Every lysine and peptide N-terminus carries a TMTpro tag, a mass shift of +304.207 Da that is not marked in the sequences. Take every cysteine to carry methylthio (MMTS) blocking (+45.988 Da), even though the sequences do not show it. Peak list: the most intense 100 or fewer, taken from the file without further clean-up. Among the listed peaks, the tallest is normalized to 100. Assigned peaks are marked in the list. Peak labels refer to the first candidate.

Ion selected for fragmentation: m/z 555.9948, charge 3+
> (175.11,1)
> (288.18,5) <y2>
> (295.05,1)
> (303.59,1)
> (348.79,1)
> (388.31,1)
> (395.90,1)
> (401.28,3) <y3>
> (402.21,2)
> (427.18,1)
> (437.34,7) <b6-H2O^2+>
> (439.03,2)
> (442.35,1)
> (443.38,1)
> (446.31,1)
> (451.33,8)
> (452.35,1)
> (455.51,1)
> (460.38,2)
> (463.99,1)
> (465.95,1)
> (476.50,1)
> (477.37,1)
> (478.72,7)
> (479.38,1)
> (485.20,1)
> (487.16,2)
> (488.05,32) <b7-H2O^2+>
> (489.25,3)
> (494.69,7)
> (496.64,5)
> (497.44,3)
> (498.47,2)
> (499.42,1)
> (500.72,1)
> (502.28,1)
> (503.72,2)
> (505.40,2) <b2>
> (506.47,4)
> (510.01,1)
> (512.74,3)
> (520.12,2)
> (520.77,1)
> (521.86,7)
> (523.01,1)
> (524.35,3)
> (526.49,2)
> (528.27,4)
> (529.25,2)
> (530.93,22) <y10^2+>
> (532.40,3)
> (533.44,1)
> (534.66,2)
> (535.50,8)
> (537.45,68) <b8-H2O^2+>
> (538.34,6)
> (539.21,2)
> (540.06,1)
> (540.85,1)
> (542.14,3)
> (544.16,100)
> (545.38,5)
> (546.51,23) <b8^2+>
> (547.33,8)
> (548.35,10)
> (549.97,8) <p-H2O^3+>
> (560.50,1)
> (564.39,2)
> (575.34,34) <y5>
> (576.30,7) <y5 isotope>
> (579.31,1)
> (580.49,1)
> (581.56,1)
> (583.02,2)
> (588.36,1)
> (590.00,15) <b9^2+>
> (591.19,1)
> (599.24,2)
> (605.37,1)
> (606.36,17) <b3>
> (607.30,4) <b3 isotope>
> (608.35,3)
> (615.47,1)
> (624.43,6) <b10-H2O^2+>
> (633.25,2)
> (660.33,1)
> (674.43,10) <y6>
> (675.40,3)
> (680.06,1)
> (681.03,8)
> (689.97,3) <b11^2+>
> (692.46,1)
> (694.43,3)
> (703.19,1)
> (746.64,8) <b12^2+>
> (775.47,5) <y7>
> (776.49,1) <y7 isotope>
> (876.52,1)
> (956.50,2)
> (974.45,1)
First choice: SLTPSTTVSSILR
Assignment confidence: 99%
Mods: only the fixed ones
Calculated monoisotopic mass: 1664.9633 Da
Precursor error: -0.5 ppm
Share of listed intensity explained: 49%
Protein's organism: Homo sapiens
Neutral mass: 1664.963 Da

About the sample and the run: Source species: Homo sapiens. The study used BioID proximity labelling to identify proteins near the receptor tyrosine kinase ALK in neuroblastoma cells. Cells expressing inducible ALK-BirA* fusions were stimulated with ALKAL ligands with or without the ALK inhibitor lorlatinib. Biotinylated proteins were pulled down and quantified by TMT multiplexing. Conditions of this sample: strain: neuroblastoma cell line expressing inducible ALK-BirA*; material: cells; extract: streptavidin pull-down of biotinylated proteins. Proteolytic enzyme: trypsin. The fragmentation method was CID, and the measurements were made on Orbitrap Fusion Lumos. Fragments were measured at unit resolution, so match them within 0.5 m/z.